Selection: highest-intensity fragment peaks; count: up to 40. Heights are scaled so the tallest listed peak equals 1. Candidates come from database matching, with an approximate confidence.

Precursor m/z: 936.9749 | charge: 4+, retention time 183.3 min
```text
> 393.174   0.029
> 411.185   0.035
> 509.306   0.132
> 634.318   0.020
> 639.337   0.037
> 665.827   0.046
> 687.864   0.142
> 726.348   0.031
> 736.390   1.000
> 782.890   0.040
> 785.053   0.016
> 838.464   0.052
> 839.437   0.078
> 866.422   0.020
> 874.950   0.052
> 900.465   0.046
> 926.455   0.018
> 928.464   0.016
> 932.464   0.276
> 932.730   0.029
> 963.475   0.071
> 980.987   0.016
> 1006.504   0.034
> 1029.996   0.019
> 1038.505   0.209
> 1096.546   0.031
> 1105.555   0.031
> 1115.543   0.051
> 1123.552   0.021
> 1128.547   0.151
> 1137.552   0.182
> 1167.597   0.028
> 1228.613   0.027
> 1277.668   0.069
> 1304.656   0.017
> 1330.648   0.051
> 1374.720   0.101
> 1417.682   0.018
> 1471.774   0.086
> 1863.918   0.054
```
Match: DSERPEIVLQHM[Oxidation]LIADPDPTPPPE[Carbamidomethyl]GVSLEPPAPK
Chance of being right: 35%
Neutral mass: 3743.870 Da
Labelled peaks:
```text
> 393.174   0.029 n/a
> 411.185   0.035 PDPT internal
> 509.306   0.132 y5
> 634.318   0.020 PPPE[Carbamidomethyl]GV internal
> 639.337   0.037 y12²⁺
> 665.827   0.046 n/a
> 687.864   0.142 y13²⁺
> 726.348   0.031 b12²⁺
> 736.390   1.000 y14²⁺
> 782.890   0.040 b13²⁺
> 785.053   0.016 n/a
> 838.464   0.052 y8
> 839.437   0.078 b14²⁺
> 866.422   0.020 n/a
> 874.950   0.052 b15²⁺
> 900.465   0.046 n/a
> 926.455   0.018 b8
> 928.464   0.016 n/a
> 932.464   0.276 b16²⁺
> 932.730   0.029 n/a
> 963.475   0.071 n/a
> 980.987   0.016 b17²⁺
> 1006.504   0.034 n/a
> 1029.996   0.019 b18-NH3²⁺
> 1038.505   0.209 b18²⁺
> 1096.546   0.031 n/a
> 1105.555   0.031 n/a
> 1115.543   0.051 n/a
> 1123.552   0.021 n/a
> 1128.547   0.151 b20-H2O²⁺
> 1137.552   0.182 b20²⁺
> 1167.597   0.028 b10
> 1228.613   0.027 n/a
> 1277.668   0.069 y12
> 1304.656   0.017 b11
> 1330.648   0.051 n/a
> 1374.720   0.101 y13
> 1417.682   0.018 n/a
> 1471.774   0.086 y14
> 1863.918   0.054 b16
```

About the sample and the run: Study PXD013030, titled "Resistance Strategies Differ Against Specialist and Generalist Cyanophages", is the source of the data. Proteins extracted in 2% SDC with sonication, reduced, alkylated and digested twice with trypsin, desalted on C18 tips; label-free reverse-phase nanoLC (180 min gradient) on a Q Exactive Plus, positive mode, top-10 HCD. Recorded for this sample: organism: Synechococcus; treatment: cyanophage infection. Proteins were proteolysed with trypsin. Method used for fragmentation: HCD.